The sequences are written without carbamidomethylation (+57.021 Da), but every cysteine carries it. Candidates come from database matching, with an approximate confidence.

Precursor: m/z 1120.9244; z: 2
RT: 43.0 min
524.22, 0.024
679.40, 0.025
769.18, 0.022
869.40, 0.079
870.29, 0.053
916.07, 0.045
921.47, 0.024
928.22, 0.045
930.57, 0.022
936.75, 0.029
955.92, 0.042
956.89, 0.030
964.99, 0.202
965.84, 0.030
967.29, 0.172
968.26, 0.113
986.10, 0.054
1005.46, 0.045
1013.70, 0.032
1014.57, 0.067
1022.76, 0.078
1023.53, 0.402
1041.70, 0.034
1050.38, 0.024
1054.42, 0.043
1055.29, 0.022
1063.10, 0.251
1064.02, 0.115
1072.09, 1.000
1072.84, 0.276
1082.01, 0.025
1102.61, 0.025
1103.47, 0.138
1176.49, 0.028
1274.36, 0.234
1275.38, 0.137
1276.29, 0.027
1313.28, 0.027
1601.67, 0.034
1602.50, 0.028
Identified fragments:
| m/z | ion |
|---|---|
| 769.18 | y6 |
| 967.29 | y8 |
| 1313.28 | y12 |
| 928.22 | b8 |
| 1102.61 | b10 |
| 1274.36 | b12 |
| 1601.67 | b15 |
| 869.40 | y8-98 |
| 936.75 | y17-98^2 |
| 1176.49 | b12-98 |
| 964.99 | b18-98^2 |
| 1072.09 | prec-98^2 |
| 968.26 | y8 M+1 |
| 1275.38 | b12 M+1 |
| 1602.50 | b15 M+1 |
Rank 1: AAQS(ph)PQQHSSGDPTEEES(ph)PV - very likely, 95%
Chemical formula: C84H131N25O43P2 | Share of listed intensity explained: 53% | Bond coverage: 5 of 19 | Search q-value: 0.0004 | Taxon: Mus musculus | Observed mass: 2239.834 Da

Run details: This one is from Mus musculus. The sample: material: hippocampus; time: 9 months of age; extract: TiO2-enriched phosphopeptides. Peptides were generated by digestion with trypsin. Fragment spectra were generated by CID and measured on LTQ Orbitrap Elite. Fragment m/z values are accurate only to about 0.5.